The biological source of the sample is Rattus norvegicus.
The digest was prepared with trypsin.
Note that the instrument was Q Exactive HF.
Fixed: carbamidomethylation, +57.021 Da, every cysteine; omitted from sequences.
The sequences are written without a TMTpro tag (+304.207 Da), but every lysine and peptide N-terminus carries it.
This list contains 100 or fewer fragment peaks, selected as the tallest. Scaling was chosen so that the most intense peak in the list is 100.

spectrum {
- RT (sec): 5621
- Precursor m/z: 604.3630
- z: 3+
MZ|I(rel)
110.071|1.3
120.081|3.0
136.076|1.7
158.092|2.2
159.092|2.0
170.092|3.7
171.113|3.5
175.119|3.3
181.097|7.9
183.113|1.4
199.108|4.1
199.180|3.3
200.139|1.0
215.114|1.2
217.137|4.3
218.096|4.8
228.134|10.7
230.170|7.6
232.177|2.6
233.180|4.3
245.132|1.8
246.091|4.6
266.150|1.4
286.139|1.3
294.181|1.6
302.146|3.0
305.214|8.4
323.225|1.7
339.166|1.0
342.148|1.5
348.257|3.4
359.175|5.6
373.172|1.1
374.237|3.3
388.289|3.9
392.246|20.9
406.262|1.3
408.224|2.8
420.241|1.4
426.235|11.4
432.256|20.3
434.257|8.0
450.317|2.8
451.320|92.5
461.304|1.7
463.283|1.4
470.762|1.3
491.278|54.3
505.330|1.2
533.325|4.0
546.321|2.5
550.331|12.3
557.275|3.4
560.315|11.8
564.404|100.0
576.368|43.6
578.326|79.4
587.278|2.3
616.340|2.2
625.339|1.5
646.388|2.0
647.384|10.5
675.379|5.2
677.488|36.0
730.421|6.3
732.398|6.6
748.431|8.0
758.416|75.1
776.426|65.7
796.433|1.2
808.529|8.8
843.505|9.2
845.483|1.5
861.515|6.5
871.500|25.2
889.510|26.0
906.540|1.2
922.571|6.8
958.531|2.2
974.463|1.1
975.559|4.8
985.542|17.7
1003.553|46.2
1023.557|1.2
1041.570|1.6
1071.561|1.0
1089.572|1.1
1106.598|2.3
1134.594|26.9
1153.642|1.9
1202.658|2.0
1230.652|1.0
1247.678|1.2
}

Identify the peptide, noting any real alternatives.
1) SWPTLNMLIK (firm)

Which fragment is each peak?
451.32,y1
564.40,y2
677.49,y3
808.53,y4
922.57,y5
392.25,b1
578.33,b2
675.38,b3
776.43,b4
889.51,b5
1003.55,b6
1134.59,b7
1247.68,b8
560.32,b2-H2O
758.42,b4-H2O
871.50,b5-H2O
985.54,b6-H2O
1230.65,b8-NH3
550.33,a2
647.38,a3
748.43,a4
861.52,a5
975.56,a6
1106.60,a7
171.11,internal PT-CO
181.10,internal PT-H2O
199.11,internal PT
200.14,internal LN-CO
217.14,internal ML-CO
218.10,internal NM-CO
228.13,internal LN
245.13,internal ML
246.09,internal NM
359.18,internal LNM
426.24,internal PTLN
557.28,internal PTLNM
159.09,imm(W)
305.21,tag ion

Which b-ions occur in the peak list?
b1, b2, b3, b4, b5, b6, b7 and b8.

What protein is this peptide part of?
Sodium channel protein type 3 subunit alpha (Scn3a, P08104), residues 815 to 824 (other genes whose proteins hold it: 9).